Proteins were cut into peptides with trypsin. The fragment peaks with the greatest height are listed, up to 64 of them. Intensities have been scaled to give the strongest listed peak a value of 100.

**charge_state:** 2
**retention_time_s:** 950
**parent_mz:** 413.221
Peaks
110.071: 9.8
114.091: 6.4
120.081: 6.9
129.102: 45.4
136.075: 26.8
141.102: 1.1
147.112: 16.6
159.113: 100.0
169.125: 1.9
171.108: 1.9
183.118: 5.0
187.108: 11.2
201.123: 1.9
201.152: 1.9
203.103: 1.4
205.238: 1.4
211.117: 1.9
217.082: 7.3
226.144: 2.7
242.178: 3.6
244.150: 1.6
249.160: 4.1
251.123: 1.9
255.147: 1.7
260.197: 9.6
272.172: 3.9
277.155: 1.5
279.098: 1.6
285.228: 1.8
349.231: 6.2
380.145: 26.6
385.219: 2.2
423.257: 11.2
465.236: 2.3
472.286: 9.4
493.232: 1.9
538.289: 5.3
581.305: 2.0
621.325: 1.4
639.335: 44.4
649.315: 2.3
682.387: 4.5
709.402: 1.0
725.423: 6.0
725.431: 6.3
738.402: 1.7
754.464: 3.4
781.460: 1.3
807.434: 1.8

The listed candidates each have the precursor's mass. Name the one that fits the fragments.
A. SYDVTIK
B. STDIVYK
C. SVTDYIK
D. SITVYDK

Option C: SVTDYIK. A count of matched b and y ions gives 3 for A, 2 for B, 7 for C and 3 for D.

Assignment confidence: confident, 99%
What each peak is: 129.102: y1-H2O, 136.075: immonium Y, 147.112: y1, 159.113: a2, 187.108: b2, 201.123: int VT, 217.082: int TD, 249.160: int YI-CO, 260.197: y2, 277.155: int YI, 279.098: int DY, 380.145: int TDY, 423.257: y3, 493.232: int TDYI, 538.289: y4, 621.325: y5-H2O, 639.335: y5, 738.402: y6